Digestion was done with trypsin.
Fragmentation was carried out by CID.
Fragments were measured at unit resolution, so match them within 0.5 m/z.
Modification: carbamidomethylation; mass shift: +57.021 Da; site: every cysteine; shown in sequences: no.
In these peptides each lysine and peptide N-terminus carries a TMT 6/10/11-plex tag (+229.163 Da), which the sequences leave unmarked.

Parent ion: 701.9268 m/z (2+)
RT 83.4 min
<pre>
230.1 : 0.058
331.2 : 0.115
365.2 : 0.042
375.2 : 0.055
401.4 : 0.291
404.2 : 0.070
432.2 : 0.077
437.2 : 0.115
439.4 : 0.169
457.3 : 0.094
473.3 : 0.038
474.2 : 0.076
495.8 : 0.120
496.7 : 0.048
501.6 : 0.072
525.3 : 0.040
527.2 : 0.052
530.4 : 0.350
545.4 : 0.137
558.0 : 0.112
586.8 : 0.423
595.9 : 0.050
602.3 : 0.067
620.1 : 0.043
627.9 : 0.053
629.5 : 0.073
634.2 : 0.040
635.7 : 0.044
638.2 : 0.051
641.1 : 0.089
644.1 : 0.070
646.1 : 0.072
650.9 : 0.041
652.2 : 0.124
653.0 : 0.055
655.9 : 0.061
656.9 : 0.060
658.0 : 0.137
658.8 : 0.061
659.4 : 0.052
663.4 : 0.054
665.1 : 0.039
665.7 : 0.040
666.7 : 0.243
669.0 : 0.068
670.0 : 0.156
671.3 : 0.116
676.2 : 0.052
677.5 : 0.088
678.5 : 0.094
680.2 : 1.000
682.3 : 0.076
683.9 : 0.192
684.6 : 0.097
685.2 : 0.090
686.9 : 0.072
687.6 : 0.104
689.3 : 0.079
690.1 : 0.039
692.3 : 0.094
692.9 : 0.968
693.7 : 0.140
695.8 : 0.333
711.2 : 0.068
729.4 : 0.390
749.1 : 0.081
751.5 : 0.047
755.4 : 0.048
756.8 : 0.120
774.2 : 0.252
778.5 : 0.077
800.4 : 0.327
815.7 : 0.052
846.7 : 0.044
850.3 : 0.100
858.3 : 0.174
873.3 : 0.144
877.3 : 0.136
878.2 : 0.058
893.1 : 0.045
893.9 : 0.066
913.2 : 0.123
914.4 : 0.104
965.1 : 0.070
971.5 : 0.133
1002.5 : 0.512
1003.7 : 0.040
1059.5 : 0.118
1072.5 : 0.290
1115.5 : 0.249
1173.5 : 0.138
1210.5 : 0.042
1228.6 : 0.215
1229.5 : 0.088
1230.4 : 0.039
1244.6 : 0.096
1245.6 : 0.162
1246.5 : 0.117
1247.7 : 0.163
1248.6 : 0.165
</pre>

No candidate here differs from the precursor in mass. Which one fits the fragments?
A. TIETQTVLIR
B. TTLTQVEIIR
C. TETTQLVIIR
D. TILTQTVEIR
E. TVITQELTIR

Answer: B

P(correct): 99%
Fragment ions: [(692.9, "prec-H2O²⁺"), (1002.5, "b7"), (530.4, "y4"), (401.4, "y3"), (1072.5, "y9"), (774.2, "b5"), (1115.5, "b8"), (1228.6, "b9"), (858.3, "y7"), (873.3, "b6"), (545.4, "b3"), (971.5, "y8"), (331.2, "b1"), (1229.5, "b9 isotope"), (432.2, "b2"), (404.2, "a2"), (527.2, "b3-H2O"), (1210.5, "b9-H2O")]